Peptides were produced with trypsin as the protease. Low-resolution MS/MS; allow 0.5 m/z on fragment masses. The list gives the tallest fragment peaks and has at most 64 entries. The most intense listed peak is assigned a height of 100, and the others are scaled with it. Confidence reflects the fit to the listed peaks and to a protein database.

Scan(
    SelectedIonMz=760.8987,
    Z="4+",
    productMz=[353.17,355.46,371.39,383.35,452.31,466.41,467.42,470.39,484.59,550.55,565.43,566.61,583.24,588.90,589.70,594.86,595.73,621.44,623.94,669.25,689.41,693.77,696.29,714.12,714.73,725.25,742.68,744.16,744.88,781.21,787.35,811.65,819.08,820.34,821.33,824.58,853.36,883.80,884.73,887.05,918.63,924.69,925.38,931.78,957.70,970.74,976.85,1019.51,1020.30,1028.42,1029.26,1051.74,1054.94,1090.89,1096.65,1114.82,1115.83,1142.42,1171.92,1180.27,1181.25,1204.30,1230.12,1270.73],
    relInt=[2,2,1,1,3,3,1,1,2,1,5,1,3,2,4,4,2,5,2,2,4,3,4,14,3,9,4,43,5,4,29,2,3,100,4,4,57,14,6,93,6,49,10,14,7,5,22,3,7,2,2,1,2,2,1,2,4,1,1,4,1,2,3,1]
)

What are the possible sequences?
IGVLTVVEGSTDEEAAR(+10)DVAM(ox)HIAAINPK(+8) (90%) / IGVLTVVEGSTDEEAAR(+10)DVAMH(ox)IAAINPK(+8) (5%)
Same sequence; the site is what is uncertain.

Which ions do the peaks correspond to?
b5-H2O = 466.41, b5-H2O M+1 = 467.42, b6-H2O = 565.43, b6-H2O M+1 = 566.61, b6 = 583.24, y11^2 = 594.86, y6 = 621.44, y20^3 = 725.25, y21^3 = 744.16, y22^3 = 787.35, b8 = 811.65, y23^3 = 820.34, y24^3 = 853.36, y25^3 = 887.05, y26^3 = 924.69, b19^2 or y28^3 = 976.85, y21^2 = 1115.83, y22^2 = 1180.27